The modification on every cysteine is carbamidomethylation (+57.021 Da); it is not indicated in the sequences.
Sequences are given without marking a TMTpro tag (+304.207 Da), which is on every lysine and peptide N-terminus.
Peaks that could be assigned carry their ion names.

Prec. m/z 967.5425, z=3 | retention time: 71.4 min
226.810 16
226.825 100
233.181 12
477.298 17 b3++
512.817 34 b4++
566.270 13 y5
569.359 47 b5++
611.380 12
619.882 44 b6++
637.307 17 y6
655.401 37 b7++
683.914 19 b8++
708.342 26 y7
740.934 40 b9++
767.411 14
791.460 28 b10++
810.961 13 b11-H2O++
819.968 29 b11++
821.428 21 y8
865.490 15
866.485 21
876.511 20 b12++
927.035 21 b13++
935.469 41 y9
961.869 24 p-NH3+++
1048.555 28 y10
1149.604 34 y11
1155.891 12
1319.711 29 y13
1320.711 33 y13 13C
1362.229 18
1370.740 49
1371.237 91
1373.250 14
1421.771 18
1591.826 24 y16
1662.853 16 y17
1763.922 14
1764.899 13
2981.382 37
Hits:
1. KSEALTAGNTGLTLNIAANYGGR | 0.99
Modified residues: only the fixed ones | Formula: C113[13C]14H212N32[15N]4O40 | Theoretical neutral mass: 2899.6013 Da | Explained intensity: 59% | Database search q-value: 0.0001 | Residues the ladder does not order: K1-E3, N19-R23

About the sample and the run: Enzyme: trypsin. Tandem mass spectra were obtained on Orbitrap Fusion Lumos.